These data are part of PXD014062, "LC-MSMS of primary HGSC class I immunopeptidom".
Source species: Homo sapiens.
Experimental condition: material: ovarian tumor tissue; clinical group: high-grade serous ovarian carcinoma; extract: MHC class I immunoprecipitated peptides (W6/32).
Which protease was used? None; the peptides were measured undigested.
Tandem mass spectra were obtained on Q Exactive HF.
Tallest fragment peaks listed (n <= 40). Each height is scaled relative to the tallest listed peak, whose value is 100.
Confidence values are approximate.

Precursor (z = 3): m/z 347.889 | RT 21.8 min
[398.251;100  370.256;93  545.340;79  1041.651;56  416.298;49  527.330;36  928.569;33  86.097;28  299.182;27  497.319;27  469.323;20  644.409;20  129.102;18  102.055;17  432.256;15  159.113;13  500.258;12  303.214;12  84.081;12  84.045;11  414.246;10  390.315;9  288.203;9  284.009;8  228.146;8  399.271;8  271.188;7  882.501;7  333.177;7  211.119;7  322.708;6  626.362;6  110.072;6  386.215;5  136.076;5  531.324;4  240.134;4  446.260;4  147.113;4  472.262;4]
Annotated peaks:
y2+ +RL 288.20
y3+ +K 416.30
y4+ +E 545.34
y5+ +V 644.41
y5++ 322.71
b2+ +AR 228.15
b3+ +A 299.18
b4+ +V 398.25
b5+ +V 497.32
b6+ +E 626.36
y3-NH3+ 399.27
y4-H2O+ 527.33
b2-NH3+ 211.12
a3+ 271.19
a4+ 370.26
a5+ 469.32
precursor+ 1041.65
EKR internal 414.25
immonium E-H2O 84.05
immonium K-NH3 84.08
immonium L/I 86.10
immonium E 102.06
Putative IDs:
1) ARAVVEKRL (0.99)
Modified residues: none
Cleavages seen: 6 of 8
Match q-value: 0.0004
Protein match: Protein CutA (CUTA, O60888)
Position in protein: 85-93
Species: Homo sapiens
Measured neutral mass: 1040.645 Da
Stretches of unproven order: A1-R2, R8-L9